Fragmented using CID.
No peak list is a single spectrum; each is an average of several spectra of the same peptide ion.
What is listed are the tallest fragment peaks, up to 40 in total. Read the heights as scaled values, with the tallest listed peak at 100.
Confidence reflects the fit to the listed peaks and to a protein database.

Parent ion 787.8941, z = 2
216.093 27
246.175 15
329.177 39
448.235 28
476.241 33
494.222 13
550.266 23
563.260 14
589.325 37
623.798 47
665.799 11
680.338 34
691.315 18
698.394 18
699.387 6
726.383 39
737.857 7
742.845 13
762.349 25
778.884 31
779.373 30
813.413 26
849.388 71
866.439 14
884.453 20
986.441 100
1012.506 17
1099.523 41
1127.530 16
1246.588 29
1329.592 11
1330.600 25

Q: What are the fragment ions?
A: 246.175 (y2); 448.235 (y4); 563.260 (y5); 691.315 (y6); 762.349 (y7); 849.388 (y8); 986.441 (y9); 1099.523 (y10); 550.266 (y10(2+)); 1246.588 (y11); 623.798 (y11(2+)); 680.338 (y12(2+)); 216.093 (b2); 329.177 (b3); 476.241 (b4); 589.325 (b5); 726.383 (b6); 813.413 (b7); 884.453 (b8); 1012.506 (b9); 1127.530 (b10); 1329.592 (b12); 866.439 (b8-18); 698.394 (a6); 778.884 (precursor-18(2+)); 779.373 (precursor-17(2+)); 699.387 (a6 iso1)

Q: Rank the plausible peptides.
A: {"TNIFLHSAQDSDVK": "confident"}

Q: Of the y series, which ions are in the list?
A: y2, y4, y5, y6, y7, y8, y9, y10, y11 and y12.

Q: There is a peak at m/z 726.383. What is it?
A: The signal at m/z 726.383 corresponds to b6, namely the first 6 residues (TNIFLH), charge 1+.

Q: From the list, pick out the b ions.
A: b2, b3, b4, b5, b6, b7, b8, b9, b10 and b12.

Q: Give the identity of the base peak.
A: What appears at m/z 986.441 is y9, namely the last 9 residues (HSAQDSDVK), charge 1+.